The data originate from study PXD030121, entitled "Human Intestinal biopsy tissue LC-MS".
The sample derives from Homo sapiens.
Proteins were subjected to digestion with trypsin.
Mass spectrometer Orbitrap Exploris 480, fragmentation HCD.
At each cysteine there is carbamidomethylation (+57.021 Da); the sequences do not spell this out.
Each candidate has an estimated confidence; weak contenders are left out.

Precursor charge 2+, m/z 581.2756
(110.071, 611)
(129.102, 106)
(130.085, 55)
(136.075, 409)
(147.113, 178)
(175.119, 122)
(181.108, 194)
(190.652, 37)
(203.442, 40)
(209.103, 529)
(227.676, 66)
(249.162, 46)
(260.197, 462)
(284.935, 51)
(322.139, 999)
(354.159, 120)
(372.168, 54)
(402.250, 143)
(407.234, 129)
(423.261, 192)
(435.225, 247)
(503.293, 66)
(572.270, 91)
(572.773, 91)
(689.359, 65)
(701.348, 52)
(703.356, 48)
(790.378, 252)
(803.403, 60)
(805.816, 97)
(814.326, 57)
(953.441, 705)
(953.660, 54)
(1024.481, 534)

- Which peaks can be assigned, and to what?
  175.119,y1 +R
402.250,y3 +IN
703.356,y5 +WD
790.378,y6 +S
953.441,y7 +Y
1024.481,y8 +A
209.103,b2 +HA
372.168,b3 +Y
354.159,b3-H2O
181.108,a2
572.270,parent-H2O++
572.773,parent-NH3++
322.139,internal AYS
110.071,imm(H)
136.075,imm(Y)

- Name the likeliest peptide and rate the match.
  HAYSWDINR, probability 0.99

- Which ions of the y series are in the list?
  y1, y3, y5, y6, y7 and y8.